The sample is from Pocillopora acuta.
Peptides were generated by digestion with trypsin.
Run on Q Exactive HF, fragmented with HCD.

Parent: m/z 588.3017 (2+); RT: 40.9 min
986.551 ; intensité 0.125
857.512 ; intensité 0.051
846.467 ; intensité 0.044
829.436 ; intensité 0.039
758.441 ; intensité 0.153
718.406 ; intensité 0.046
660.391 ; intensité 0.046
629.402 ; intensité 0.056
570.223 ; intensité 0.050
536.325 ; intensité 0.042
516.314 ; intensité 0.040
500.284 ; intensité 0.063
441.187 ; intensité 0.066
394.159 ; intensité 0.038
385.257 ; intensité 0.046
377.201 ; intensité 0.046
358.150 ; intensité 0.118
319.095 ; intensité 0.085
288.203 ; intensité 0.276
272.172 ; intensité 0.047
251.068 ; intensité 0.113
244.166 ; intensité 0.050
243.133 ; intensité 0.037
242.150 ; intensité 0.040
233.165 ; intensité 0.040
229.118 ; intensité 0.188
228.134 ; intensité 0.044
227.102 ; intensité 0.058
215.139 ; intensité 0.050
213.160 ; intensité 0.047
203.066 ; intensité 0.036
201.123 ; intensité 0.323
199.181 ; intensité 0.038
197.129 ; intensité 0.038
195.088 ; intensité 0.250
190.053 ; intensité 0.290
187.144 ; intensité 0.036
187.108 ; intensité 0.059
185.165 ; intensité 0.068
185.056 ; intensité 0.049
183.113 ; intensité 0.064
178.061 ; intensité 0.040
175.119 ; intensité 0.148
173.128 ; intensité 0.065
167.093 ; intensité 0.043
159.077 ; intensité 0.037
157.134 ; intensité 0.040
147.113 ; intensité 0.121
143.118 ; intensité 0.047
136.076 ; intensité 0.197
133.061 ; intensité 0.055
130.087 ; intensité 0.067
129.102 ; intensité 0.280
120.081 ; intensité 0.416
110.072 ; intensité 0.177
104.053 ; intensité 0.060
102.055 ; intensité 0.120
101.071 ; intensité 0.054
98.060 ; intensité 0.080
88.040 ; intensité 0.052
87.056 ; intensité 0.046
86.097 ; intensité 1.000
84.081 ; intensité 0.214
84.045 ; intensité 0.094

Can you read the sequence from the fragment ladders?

For the precursor at m/z 588.3017 in charge state 2+, the neutral mass is 1174.589 Da.

Start at 19.018 (water plus a proton) and follow the y series from the C-terminus:
y1 175.119: +156.101 = R
y2 288.203: +113.084 = L/I
y4 516.314: +228.111 = a gap consistent with D + L/I, or E + V, or M + P
y5 629.402: +113.088 = L/I
y6 758.441: +129.039 = E
y7 857.512: +99.071 = V
y8 986.551: +129.039 = E
From the last y ion to the whole peptide (MH+): 189.05 = M(+15.99) with the terminal +42.01

b series (read from the N-terminus; start 1.007, a proton):
b1 190.053: +189.046 = M(+15.99) with the terminal +42.01
b2 319.095: +129.042 = E

Reading, N- to C-terminus: (ac)-M(ox)EVEL{228.111}LR (unresolved stretches are given as masses). I and L are not distinguished.

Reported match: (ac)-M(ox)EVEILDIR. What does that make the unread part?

228.111 = LD (calculated 228.111)
Whole peptide: calculated 1174.590 Da, measured 1174.589.

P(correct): 99%
Fragment ions: 175.12 is y1, 288.20 is y2, 516.31 is y4, 629.40 is y5, 758.44 is y6, 857.51 is y7, 986.55 is y8, 190.05 is b1, 319.10 is b2, 84.05 is Imm-E-H2O, 86.10 is Imm-L/I, 88.04 is Imm-D, 102.06 is Imm-E, 104.05 is Imm-M